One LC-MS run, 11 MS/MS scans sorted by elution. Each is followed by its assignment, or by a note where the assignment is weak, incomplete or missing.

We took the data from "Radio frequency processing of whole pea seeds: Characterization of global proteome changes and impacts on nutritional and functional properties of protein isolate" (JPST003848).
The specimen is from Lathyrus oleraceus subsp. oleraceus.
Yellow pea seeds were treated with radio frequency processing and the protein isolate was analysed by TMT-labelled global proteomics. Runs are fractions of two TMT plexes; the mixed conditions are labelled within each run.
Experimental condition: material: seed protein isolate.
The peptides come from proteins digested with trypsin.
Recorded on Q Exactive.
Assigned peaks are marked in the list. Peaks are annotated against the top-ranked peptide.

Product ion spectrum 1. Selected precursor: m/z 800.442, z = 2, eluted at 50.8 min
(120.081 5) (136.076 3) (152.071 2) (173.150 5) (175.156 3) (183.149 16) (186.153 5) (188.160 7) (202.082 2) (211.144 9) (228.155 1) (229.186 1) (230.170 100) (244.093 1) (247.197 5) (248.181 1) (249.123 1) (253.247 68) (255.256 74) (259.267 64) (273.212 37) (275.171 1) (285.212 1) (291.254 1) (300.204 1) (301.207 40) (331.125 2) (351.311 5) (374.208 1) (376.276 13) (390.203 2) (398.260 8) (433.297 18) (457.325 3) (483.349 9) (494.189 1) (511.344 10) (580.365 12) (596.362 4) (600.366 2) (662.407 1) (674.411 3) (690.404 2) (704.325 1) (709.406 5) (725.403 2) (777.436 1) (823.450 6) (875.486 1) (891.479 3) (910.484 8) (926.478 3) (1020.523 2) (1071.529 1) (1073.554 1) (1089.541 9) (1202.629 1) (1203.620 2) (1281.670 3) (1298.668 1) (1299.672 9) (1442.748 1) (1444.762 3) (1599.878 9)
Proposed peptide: none found

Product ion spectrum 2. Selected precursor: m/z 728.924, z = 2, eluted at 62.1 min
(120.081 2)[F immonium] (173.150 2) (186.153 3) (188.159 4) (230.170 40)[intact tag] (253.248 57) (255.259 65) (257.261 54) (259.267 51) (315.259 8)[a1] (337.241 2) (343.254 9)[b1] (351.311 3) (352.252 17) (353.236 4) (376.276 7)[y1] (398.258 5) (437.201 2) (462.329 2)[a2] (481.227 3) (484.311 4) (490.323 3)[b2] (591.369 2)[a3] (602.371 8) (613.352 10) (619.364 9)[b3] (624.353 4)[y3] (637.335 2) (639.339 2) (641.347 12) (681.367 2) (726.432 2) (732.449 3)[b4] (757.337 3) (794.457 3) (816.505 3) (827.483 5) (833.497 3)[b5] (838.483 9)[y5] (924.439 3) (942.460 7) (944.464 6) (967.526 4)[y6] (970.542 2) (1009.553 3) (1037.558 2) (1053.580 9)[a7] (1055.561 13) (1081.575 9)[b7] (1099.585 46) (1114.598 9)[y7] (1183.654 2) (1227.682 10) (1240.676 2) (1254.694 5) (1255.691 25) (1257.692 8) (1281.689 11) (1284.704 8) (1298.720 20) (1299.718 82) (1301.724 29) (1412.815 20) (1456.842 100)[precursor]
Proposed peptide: (+229.16)-LFEITPEK(+229.16) with a sodium ion in place of a proton (+21.982 Da) (unlocalised)
Confidence in the match: possible
Runners-up: none

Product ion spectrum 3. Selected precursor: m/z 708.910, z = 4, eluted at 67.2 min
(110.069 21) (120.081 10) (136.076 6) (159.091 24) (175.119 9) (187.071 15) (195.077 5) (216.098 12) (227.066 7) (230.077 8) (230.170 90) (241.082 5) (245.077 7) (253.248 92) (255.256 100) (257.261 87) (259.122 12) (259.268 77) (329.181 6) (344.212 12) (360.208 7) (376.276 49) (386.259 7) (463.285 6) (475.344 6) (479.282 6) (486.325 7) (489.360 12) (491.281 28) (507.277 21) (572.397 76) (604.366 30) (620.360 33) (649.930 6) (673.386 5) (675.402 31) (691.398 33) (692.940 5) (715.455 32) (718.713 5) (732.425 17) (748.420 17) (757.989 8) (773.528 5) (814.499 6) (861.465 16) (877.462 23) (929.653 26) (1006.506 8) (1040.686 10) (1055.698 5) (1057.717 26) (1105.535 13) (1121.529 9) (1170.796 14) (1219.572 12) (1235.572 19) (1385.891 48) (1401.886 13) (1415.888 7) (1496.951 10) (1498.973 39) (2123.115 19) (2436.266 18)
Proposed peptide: none found

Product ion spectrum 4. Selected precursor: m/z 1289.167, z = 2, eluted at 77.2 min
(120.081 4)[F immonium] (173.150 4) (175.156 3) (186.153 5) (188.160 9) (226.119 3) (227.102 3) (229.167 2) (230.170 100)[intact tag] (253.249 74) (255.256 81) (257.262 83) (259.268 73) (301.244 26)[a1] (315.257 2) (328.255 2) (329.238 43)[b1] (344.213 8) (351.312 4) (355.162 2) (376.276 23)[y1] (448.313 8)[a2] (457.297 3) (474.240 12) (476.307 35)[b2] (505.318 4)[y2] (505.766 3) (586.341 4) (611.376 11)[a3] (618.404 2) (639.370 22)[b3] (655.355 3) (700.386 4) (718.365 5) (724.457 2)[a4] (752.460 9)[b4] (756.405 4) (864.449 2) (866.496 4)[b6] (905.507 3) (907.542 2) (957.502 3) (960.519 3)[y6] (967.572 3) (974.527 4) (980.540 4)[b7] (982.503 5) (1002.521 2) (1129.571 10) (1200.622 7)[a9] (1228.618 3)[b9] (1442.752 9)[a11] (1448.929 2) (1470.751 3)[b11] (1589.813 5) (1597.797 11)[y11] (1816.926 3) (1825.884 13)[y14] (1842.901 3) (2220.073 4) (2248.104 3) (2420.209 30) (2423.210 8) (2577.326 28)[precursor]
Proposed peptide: (+229.16)-VFYLGGNPEIEFPETQEK(+229.16) and a sodium ion in place of a proton (+21.982 Da), position not fixed by the fragments
Confidence in the match: probable
Runners-up: none
Protein match: Cupin type-1 domain-containing protein (KIW84_061704, A0A9D4W4Y0)

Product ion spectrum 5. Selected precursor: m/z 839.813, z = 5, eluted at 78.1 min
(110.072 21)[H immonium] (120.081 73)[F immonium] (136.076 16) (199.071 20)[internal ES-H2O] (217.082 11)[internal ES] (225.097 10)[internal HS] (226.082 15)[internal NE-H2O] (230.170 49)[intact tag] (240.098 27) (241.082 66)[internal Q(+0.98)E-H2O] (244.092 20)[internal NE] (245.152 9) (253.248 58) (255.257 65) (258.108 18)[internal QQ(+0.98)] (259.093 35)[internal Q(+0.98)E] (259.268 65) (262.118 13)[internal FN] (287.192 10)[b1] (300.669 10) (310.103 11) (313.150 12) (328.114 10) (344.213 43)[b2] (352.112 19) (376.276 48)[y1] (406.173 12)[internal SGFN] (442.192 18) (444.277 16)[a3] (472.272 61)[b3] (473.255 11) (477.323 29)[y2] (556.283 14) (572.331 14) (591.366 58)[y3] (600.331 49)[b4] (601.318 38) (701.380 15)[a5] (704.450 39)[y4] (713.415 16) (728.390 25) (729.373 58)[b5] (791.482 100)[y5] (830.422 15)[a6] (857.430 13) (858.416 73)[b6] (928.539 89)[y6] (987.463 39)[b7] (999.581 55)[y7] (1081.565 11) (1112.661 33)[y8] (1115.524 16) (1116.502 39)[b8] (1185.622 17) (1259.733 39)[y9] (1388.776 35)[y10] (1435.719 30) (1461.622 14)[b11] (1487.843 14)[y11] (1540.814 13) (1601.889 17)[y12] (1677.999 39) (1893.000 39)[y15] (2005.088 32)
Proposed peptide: (+229.16)-GGQQQ(+0.98)EEESEEQNEGNSVLSGFNVEFLAHSLNTK(+229.16)
Confidence in the match: likely
Runners-up: (+229.16)-GGQQ(+0.98)QEEESEEQNEGNSVLSGFNVEFLAHSLNTK(+229.16), unlikely

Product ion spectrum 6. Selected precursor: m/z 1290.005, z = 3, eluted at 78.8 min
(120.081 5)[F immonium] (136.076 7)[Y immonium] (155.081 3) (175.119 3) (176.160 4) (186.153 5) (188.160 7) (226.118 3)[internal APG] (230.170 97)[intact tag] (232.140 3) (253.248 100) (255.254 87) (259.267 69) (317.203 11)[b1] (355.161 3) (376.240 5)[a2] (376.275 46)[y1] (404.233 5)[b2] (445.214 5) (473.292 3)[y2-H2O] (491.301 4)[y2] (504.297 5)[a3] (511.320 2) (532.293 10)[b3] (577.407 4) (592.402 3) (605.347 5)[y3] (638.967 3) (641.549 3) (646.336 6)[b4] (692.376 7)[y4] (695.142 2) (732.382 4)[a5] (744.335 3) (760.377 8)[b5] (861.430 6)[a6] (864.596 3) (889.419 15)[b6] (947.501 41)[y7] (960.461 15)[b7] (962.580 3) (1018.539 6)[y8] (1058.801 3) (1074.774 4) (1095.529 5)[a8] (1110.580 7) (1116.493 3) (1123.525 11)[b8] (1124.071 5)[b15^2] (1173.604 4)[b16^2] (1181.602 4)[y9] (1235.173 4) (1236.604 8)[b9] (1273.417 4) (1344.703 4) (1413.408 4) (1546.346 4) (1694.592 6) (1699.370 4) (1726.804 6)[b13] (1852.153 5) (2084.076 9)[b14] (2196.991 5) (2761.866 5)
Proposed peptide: (+229.16)-SSQNNEAYLFIN(+0.98)DK(+229.16)YVLLDYAPGTSNDK(+229.16)
Confidence in the match: probable
Runners-up: none
Explained intensity: 49%
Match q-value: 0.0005
Protein match: Albumin-2 (P08688)

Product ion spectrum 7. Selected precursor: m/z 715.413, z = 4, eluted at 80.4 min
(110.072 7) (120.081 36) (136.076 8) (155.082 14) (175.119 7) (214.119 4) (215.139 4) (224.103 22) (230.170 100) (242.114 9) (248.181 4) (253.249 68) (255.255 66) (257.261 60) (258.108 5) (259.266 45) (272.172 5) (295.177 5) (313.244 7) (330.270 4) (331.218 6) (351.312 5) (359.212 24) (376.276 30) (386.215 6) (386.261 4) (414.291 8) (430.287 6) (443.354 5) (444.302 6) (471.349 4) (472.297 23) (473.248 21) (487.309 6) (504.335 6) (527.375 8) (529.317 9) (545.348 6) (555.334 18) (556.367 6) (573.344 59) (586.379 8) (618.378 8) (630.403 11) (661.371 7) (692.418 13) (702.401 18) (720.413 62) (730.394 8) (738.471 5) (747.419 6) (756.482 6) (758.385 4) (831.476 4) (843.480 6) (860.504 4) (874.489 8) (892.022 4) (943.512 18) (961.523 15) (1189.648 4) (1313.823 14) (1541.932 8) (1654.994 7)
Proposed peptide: no peptide assigned

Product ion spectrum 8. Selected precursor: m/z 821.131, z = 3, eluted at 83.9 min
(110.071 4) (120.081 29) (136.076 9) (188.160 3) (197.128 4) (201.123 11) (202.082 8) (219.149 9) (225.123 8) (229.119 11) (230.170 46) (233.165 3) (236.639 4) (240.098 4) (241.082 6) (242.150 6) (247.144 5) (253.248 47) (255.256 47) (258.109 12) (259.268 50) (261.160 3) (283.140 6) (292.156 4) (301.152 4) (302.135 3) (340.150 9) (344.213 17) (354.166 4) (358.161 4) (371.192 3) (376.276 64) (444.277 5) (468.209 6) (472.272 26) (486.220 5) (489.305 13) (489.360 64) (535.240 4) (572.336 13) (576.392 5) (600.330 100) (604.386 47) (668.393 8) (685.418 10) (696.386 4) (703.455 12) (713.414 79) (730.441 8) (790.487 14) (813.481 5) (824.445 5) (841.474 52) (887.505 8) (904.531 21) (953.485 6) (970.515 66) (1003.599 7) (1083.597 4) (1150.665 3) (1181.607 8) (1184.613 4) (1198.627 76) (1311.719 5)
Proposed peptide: none found

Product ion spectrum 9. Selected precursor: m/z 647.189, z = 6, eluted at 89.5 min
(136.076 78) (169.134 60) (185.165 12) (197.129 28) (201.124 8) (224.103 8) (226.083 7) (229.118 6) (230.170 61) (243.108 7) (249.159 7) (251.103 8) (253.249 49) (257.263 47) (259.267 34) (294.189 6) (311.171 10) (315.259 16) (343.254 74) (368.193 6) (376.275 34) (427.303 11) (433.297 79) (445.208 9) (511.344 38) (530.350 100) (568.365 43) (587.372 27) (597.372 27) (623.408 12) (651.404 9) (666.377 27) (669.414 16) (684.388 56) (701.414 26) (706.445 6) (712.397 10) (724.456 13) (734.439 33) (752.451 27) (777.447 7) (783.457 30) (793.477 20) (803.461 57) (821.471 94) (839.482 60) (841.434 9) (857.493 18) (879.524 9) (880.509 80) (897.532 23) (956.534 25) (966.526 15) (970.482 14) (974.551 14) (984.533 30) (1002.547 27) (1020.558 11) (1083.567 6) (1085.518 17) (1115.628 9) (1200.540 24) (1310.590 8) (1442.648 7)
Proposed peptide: unassigned

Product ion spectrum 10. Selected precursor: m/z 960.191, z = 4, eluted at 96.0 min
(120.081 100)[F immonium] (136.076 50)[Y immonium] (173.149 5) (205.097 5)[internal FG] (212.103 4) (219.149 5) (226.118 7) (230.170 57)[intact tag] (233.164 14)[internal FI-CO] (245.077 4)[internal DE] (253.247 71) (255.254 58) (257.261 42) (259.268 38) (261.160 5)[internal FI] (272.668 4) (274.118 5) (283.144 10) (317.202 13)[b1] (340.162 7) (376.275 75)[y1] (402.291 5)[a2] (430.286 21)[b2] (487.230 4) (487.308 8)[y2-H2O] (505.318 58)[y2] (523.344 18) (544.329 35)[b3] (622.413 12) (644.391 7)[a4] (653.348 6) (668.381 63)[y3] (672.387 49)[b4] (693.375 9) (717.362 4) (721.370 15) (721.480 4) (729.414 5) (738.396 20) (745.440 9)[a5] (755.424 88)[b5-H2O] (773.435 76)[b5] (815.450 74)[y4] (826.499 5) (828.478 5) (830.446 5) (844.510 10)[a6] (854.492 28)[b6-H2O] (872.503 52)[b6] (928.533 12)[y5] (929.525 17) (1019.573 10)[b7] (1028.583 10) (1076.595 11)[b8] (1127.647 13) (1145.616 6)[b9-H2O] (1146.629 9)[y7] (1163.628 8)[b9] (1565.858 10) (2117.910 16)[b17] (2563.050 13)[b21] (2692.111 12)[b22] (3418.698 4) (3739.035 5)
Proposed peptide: (+229.16)-SLNQTVFGSYGVDC(+45.99)SFDTDNDEAFIFYEK(+229.16) plus a sodium ion in place of a proton (+21.982 Da), site not determined
Confidence in the match: possible
Runners-up: none

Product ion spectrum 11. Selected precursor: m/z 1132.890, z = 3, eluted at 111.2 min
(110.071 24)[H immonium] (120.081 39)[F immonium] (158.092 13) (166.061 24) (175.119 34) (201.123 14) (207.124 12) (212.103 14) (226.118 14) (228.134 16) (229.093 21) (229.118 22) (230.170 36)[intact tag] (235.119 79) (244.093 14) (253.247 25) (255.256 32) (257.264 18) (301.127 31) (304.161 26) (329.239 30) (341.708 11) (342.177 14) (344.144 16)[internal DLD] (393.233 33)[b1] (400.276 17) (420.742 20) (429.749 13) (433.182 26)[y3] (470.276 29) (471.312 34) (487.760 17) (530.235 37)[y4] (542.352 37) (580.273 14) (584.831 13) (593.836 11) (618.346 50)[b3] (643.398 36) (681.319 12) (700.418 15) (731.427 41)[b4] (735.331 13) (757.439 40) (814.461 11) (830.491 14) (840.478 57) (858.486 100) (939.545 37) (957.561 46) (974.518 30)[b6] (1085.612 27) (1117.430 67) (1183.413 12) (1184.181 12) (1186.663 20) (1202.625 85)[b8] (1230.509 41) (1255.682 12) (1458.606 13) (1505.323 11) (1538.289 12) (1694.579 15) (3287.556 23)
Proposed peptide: [+229.1629]-YPQLQDLDLFVSC[+45.9877]VEINEGALMLPHYN
Confidence in the match: probable
Runners-up: none